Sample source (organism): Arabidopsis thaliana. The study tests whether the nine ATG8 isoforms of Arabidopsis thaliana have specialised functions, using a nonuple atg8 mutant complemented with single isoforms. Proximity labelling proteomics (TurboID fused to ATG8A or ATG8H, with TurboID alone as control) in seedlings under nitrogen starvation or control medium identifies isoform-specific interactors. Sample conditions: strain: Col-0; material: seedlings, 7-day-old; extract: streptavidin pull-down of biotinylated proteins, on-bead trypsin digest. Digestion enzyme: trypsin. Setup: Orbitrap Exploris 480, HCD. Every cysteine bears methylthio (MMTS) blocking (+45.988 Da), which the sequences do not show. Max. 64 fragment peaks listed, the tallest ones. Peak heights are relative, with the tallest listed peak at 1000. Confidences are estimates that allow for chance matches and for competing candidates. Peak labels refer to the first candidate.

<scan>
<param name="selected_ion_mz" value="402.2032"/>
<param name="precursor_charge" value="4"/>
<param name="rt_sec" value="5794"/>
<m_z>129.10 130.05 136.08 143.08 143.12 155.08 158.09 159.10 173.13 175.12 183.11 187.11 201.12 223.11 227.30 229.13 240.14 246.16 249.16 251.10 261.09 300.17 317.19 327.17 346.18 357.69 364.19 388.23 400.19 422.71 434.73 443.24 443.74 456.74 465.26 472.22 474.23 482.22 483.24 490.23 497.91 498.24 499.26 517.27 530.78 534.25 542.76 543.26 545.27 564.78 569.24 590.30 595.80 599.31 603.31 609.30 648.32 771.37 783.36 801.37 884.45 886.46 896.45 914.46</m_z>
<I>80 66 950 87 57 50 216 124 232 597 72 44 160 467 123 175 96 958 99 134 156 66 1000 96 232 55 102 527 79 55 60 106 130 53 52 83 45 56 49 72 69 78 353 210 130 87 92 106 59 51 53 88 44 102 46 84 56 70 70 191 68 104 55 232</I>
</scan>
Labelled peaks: no assignments
Peptide call: unknown